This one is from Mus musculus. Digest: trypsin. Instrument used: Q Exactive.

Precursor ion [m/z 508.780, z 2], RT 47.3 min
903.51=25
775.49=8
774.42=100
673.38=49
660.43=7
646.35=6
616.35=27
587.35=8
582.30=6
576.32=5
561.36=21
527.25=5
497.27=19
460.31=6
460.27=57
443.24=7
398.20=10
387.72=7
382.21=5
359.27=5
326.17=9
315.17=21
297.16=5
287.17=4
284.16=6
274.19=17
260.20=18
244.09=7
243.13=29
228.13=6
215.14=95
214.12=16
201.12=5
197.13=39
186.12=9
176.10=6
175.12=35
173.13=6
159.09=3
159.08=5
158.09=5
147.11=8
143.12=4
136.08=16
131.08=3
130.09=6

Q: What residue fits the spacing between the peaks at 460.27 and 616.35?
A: The difference is 156.08, which corresponds to lysine (K) with formylation, residue mass 156.09.

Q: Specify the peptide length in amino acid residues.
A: A total of 8 residues.

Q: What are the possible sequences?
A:
#1 EITGK[+27.9949]WVR (90%)

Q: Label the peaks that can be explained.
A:
- y1 +R, 175.12
- y2 +V, 274.19
- y3 +W, 460.27
- y4 +K[+27.9949], 616.35
- y5 +G, 673.38
- y6 +T, 774.42
- y6++, 387.72
- b2 +EI, 243.13
- y1-NH3, 158.09
- y3-NH3, 443.24
- b3-H2O, 326.17
- a2, 215.14
- int TG-CO, 131.08
- int TG, 159.08
- int GK[+27.9949]-CO, 186.12
- int GK[+27.9949], 214.12
- int TGK[+27.9949]-H2O, 297.16
- int TGK[+27.9949], 315.17
- imm. W, 159.09

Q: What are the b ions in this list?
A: b2.

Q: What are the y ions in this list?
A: y1, y2, y3, y4, y5 and y6.

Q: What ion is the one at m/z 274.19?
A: That's y2 at m/z 274.19, in other words the last 2 residues (VR), charge 1+.

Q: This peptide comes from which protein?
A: Titin (Ttn, A2ASS6), residues 19533 to 19540.